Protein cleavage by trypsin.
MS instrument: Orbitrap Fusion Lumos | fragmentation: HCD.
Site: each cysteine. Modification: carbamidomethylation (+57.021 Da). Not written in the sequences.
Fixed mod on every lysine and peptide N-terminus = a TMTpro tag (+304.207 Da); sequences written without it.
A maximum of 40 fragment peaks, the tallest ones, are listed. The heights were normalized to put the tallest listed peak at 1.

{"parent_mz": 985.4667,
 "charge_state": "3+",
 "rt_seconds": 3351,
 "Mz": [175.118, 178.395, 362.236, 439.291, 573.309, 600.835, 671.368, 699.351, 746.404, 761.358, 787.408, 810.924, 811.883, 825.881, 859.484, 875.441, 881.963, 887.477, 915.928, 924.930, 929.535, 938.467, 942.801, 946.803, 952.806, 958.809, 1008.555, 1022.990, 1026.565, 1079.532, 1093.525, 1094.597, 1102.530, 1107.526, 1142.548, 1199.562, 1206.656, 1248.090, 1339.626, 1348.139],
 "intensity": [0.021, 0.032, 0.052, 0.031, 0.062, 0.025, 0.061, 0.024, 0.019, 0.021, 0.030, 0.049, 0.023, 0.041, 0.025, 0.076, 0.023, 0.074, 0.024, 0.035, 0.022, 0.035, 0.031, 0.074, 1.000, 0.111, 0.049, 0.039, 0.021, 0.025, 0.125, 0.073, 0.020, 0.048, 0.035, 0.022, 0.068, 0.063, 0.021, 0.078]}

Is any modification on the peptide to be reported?
Yes, this peptide carries phosphorylation on S19.

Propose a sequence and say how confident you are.
  GPPDFSSDEEREPTPVLGS(+79.97)GAAAAGR (0.95)

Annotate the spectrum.
y1 175.12
b1 362.24
y7 573.31
b4 671.37
y9-98 699.35
y16-98^2 746.40
b11^2 761.36
y17-98^2 810.92
b12^2 825.88
y18-98^2 875.44
b14-18^2 915.93
b14^2 924.93
precursor-98^3 952.81
y12-98 1008.56
b16^2 1022.99
b17^2 1079.53
y22-98^2 1093.53
b8 1107.53
b19-98^2 1142.55
y24-98^2 1199.56
y14-98 1206.66
y25-98^2 1248.09

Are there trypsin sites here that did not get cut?
The number of missed sites is 1: after R11.

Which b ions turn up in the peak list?
b1, b4, b8, b11, b12, b14, b16 and b17.